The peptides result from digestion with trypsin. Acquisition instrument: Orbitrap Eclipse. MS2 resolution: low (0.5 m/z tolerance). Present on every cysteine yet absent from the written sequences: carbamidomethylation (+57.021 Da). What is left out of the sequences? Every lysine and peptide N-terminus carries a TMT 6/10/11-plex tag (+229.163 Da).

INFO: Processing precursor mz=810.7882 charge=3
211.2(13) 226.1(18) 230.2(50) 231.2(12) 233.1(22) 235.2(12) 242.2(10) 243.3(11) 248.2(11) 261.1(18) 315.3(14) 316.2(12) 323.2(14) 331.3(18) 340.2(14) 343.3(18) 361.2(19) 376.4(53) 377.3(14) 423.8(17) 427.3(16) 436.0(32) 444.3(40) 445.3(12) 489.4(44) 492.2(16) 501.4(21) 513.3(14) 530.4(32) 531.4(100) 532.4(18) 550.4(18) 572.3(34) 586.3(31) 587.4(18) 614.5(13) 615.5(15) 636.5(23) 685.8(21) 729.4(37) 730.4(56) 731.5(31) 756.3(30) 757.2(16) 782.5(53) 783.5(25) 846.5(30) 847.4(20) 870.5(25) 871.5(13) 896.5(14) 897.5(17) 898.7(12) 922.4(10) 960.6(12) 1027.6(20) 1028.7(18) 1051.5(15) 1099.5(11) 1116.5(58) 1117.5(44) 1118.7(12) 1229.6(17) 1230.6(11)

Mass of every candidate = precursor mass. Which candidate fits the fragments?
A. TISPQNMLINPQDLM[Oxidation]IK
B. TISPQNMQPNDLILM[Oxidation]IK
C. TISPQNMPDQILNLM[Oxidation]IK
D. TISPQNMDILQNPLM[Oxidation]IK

Option D. Matching the b and y ions to the spectrum gives 8 for A, 8 for B, 8 for C and 13 for D.

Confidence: 0.99
Interpreted peaks:
376.4,y1
489.4,y2
636.5,y3
846.5,y5
423.8,y5²⁺
960.6,y6
331.3,b1
444.3,b2
531.4,b3
756.3,b5
870.5,b6
1116.5,b8
1229.6,b9
615.5,b9²⁺
513.3,b3-H2O
377.3,y1 13C
445.3,b2 13C
532.4,b3 13C
757.2,b5 13C
847.4,y5 13C
871.5,b6 13C
1117.5,b8 13C
1230.6,b9 13C